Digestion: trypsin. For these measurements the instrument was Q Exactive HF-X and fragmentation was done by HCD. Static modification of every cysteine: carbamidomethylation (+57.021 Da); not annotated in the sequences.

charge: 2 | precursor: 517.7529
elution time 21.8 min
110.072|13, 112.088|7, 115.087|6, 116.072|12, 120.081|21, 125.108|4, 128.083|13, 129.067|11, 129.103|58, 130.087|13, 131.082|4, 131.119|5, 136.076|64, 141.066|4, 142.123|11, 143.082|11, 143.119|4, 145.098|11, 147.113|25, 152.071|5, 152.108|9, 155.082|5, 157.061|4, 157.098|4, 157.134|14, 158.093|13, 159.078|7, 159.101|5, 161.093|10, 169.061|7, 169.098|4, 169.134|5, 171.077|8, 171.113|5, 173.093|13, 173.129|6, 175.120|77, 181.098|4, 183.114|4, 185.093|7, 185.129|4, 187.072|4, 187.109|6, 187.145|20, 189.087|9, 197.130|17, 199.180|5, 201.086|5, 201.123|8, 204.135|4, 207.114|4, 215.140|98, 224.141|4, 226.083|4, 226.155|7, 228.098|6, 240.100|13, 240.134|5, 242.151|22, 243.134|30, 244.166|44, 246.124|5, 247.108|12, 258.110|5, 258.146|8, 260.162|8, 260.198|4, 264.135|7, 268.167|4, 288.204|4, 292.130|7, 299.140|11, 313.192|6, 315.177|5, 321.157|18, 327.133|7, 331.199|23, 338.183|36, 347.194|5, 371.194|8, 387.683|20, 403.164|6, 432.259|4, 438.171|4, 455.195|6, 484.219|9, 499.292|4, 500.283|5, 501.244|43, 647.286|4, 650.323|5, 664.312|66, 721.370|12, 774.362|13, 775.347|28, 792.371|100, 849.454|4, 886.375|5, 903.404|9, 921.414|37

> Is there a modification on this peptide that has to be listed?
Modifications to report: none.

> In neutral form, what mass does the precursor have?
Applying (m/z − 1.00728) × 2 yields 1033.491 Da.

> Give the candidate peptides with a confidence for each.
LEQYYYR
ID confidence: very high, 99%
Lower-ranked matches: nothing close

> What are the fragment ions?
175.120 → y1
338.183 → y2
501.244 → y3
664.312 → y4
792.371 → y5
921.414 → y6
243.134 → b2
371.194 → b3
158.093 → y1-NH3
321.157 → y2-NH3
484.219 → y3-NH3
647.286 → y4-NH3
775.347 → y5-NH3
903.404 → y6-H2O
215.140 → a2
240.100 → int EQ-H2O
258.110 → int EQ
264.135 → int QY-CO
292.130 → int QY
299.140 → int YY-CO
327.133 → int YY
455.195 → int QYY
112.088 → imm(R-NH3)
136.076 → imm(Y)